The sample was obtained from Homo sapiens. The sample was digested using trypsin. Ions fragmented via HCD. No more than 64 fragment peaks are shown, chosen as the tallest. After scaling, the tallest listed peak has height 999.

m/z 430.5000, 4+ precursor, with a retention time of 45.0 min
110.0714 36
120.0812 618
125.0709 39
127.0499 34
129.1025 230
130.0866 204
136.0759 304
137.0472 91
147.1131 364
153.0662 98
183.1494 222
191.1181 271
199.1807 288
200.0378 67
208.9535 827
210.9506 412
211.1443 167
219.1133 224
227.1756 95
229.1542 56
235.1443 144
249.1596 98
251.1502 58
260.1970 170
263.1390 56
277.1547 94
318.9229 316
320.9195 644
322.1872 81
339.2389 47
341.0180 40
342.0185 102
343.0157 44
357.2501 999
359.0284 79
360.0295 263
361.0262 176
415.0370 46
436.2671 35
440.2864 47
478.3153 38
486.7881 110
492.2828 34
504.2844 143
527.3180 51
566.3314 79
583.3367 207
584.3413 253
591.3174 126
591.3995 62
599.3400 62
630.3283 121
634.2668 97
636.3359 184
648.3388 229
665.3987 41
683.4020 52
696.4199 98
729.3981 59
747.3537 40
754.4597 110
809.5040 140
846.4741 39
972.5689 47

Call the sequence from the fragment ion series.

Charge 4+ and m/z 430.5000 put the neutral mass of the precursor at 1717.971 Da.

Reading the y ions from the C-terminus, with water plus a proton (19.018) as the start:
y1 147.1131: +128.0953 = K
y2 260.1970: +113.0839 = L/I
y3 357.2501: +97.0531 = P
y4 504.2844: +147.0343 = M(+15.99)
y5 591.3174: +87.0330 = S
y6 648.3388: +57.0214 = G
Subtracting the last y ion from MH+: 1070.64 = a stretch that the mass alone does not identify

b ladder from the N-terminus, baseline proton = 1.007:
b2 219.1133: +218.1060 = a gap that fits A + F (order open)
b? 583.3367: +364.2234 = a stretch that the mass alone does not identify
b? 696.4199: +113.0832 = L/I
b? 809.5040: +113.0841 = L/I
b? 972.5689: +163.0649 = Y

Given the precursor mass, the b ion at 972.5689 and the y ion at 648.3388 break bonds that are 99.08 apart: V

These singly charged ions give only part of the sequence: {218.1060}{364.2234}LLYVGSM[Oxidation]PLK. Any L could be I.

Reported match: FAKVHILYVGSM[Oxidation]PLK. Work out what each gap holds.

218.1060 Da is FA, whose residues add up to 218.106.
364.2234 Da is KVH, whose residues add up to 364.222.
Its calculated mass is 1717.959 Da, and the precursor gives 1717.971.

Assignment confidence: 90%
Ion assignments: 110.0714: imm. H | 120.0812: imm. F | 129.1025: y1-H2O+ | 130.0866: y1-NH3+ | 136.0759: imm. Y | 147.1131: y1+ | 183.1494: int. PL-CO | 191.1181: a2+ | 199.1807: int. IL-CO | 211.1443: int. PL | 219.1133: b2+ | 227.1756: int. IL | 235.1443: int. YV-CO | 249.1596: int. LY-CO | 251.1502: int. HI | 260.1970: y2+ | 263.1390: int. YV | 277.1547: int. LY | 339.2389: y3-H2O+ | 357.2501: y3+ | 436.2671: int. AKVH | 440.2864: y4-CH4SO+ | 478.3153: int. KVHI | 486.7881: b8++ | 504.2844: y4+ | 527.3180: b9-H2O++ | 583.3367: b5+ | 584.3413: y6-CH4SO+ | 591.3174: y5+ | 599.3400: b11-H2O++ | 630.3283: y6-H2O+ | 648.3388: y6+ | 696.4199: b6+ | 729.3981: y7-H2O+ | 809.5040: b7+ | 846.4741: y8-CH4SO+ | 972.5689: b8+